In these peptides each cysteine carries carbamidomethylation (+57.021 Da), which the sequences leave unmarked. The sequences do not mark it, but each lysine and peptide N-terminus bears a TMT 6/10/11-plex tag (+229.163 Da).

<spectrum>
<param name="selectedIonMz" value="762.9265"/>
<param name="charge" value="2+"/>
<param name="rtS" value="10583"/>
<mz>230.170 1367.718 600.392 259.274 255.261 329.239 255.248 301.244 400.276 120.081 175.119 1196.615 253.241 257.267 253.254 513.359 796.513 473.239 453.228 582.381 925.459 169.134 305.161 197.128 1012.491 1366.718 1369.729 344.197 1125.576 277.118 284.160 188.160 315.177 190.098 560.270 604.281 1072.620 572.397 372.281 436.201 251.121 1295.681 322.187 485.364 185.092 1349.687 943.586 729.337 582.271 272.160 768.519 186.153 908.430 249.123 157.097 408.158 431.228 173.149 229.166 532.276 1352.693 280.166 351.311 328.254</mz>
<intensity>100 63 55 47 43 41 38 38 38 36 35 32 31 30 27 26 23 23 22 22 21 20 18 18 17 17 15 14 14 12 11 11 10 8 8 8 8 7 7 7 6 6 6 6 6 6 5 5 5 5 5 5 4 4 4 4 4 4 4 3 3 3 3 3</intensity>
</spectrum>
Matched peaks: 175.119 y1 | 322.187 y2 | 453.228 y3 | 582.271 y4 | 729.337 y5 | 925.459 y7 | 1012.491 y8 | 1125.576 y9 | 1196.615 y10 | 329.239 b1 | 400.276 b2 | 513.359 b3 | 600.392 b4 | 796.513 b6 | 943.586 b7 | 1072.620 b8 | 305.161 y2-17 | 436.201 y3-17 | 908.430 y7-17 | 582.381 b4-18 | 301.244 a1 | 372.281 a2 | 485.364 a3 | 572.397 a4 | 768.519 a6 | 157.097 internal-SP-28 | 169.134 internal-PV-28 | 185.092 internal-SP | 197.128 internal-PV | 249.123 internal-FE-28 | 272.160 internal-ALS | 277.118 internal-FE | 284.160 internal-SPV | 344.197 internal-PVF | 408.158 internal-FEM | 431.228 internal-SPVF | 473.239 internal-PVFE | 604.281 internal-PVFEM | 120.081 Imm-F | 230.170 tag ion
Best hit: VALSPVFEMFR
Confidence in the match: 99%
PTMs: only the fixed ones; Elemental formula: C69[13C]4H114N15[15N]O17S; Monoisotopic mass: 1523.8373 Da; Precursor mass error: +0.7 ppm; Matched intensity: 65%; Species: Mytilus galloprovincialis; Precursor neutral mass: 1523.838 Da; Stretches of unproven order: P5-V6

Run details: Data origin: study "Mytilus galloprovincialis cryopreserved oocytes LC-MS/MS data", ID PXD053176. The sample derives from Mytilus galloprovincialis. Recorded for this sample: material: oocytes; multiplexed conditions: seawater control, DMSO 1.5 M, ethylene glycol 1.5 M, each cryoprotectant with flash freezing or monitored slow freezing; fraction: 8. Protease for the digest: trypsin. What were the spectra measured on? LTQ Orbitrap Elite.